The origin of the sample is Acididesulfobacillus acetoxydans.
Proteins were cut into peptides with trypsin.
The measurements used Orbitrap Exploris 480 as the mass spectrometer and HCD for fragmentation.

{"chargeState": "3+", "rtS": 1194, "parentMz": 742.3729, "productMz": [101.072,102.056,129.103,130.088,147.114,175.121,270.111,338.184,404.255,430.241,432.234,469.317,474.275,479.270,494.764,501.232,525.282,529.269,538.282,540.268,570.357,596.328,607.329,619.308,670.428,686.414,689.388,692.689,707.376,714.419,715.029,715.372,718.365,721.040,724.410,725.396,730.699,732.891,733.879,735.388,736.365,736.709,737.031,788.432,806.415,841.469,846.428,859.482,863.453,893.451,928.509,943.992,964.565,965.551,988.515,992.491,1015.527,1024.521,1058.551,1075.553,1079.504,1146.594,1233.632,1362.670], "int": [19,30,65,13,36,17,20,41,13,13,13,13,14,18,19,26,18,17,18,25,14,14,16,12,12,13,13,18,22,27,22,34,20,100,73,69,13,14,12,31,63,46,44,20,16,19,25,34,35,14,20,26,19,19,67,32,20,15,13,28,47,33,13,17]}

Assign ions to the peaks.
mz,ion
101.072,imm Q
102.056,a1
129.103,y1-H2O
130.088,y1-NH3
147.114,y1
430.241,b7++
432.234,y7++
479.270,y4
494.764,b8++
529.269,b9-H2O++
538.282,b9++
540.268,y9++
607.329,y5
619.308,y11++
718.365,y6-NH3
721.040,parent-CH4SO+++
735.388,y6
736.365,parent-H2O+++
736.709,parent-NH3+++
788.432,b6
841.469,b7-H2O
846.428,y7-NH3
859.482,b7
863.453,y7
988.515,b8
992.491,y8
1015.527,y9-CH4SO
1075.553,b9
1146.594,b10
1233.632,b11
1362.670,b12

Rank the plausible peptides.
{"ELLREFAESASEQQQM(+15.99)GKK": 0.99}

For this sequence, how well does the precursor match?
+7.8 ppm, based on a calculated m/z of 742.3671.

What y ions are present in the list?
y1, y4, y5, y6, y7, y8, y9 and y11.

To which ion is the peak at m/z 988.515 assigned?
That's b8 at m/z 988.515, in other words the first 8 residues (ELLREFAE), charge 1+.